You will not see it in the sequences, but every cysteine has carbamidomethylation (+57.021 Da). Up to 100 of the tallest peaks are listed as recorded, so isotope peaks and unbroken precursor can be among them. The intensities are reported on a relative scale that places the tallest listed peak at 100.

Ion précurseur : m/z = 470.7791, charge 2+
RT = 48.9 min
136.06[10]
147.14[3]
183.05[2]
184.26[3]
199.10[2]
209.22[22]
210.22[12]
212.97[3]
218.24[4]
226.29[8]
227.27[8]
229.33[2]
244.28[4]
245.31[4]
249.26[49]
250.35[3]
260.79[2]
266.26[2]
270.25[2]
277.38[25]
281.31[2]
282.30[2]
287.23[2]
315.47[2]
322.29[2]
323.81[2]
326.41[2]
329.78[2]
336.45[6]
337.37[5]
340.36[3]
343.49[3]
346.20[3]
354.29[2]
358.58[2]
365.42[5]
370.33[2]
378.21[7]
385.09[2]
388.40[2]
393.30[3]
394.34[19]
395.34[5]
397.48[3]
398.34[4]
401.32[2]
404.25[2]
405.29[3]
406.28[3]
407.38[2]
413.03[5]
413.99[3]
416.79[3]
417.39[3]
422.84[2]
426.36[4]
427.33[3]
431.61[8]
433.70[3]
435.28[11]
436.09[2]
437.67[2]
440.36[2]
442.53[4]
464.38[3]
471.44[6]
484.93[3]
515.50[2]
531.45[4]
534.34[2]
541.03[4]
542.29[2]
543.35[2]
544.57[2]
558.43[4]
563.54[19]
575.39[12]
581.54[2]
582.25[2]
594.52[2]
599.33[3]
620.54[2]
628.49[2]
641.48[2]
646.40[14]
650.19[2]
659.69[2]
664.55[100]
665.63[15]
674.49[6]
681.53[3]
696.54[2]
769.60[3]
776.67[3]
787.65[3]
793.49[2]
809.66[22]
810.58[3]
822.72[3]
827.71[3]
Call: LYTVVFAK
Match confidence: 99%
Modifications: none | Formula: C47H73N9O11 | Calculated mass: 939.5430 Da | Error: +0.7 ppm | Share of listed intensity explained: 43% | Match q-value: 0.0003 | Measured neutral mass: 939.544 Da
Peak identities: 136.06 (Imm-Y), 218.24 (y2+), 249.26 (a2+), 277.38 (b2+), 365.42 (y3+), 563.54 (y5+), 664.55 (y6+), 665.63 (y6+ M+1), 776.67 (b7-H2O+), 809.66 (y7-H2O+), 827.71 (y7+)

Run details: The sample material stems from Sus scrofa domesticus. Sample details: strain: Pietrain; material: epididymal spermatozoa; health: mature fertile; fraction: gel band 17; extract: SDS extraction, SDS-PAGE in-gel tryptic digest. Cleaved with trypsin. Spectra from LTQ Orbitrap Velos, fragmentation method CID. Fragment tolerance: 0.5 m/z.